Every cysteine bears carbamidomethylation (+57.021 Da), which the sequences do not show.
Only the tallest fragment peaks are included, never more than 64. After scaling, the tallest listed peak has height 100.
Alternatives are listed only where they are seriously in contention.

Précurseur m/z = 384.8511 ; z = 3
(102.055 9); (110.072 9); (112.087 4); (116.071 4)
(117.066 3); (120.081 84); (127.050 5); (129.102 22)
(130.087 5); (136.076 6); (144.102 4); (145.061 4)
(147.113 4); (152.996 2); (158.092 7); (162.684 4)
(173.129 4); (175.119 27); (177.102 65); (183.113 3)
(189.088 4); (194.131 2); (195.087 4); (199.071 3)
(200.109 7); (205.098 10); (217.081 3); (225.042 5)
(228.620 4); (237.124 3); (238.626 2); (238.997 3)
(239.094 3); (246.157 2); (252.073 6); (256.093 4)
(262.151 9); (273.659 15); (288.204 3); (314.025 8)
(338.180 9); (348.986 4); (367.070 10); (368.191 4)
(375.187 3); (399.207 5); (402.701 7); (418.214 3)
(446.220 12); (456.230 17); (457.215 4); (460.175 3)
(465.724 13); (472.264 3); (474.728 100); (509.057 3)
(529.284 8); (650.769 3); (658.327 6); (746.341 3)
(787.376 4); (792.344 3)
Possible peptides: {"GFGSEEGSRAR": 0.99}
PTMs: none; Chemical formula: C46H73N17O18; Theoretical neutral mass: 1151.5319 Da; Precursor mass error: -0.4 ppm; Bond coverage: 7 of 10; Protein's organism: Homo sapiens; Precursor neutral mass: 1151.531 Da
Fragment assignments: 175.119 y1 +R | 246.157 y2 +A | 273.659 y5(2+) +GSR | 338.180 y6(2+) +E | 402.701 y7(2+) +E | 446.220 y8(2+) +S | 474.728 y9(2+) +G | 205.098 b2 +GF | 158.092 y1-NH3 | 472.264 y4-NH3 | 529.284 y5-NH3 | 658.327 y6-NH3 | 787.376 y7-NH3 | 465.724 y9-H2O(2+) | 177.102 a2 | 117.066 internal-GS-CO | 127.050 internal-GS-H2O | 145.061 internal-GS | 189.088 internal-SE-CO | 199.071 internal-SE-H2O | 217.081 internal-SE | 102.055 imm. E | 112.087 imm. R-NH3 | 120.081 imm. F

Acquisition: Sample from Homo sapiens. Protease used: trypsin. The spectra come from Orbitrap Exploris 240, and fragmentation was by HCD.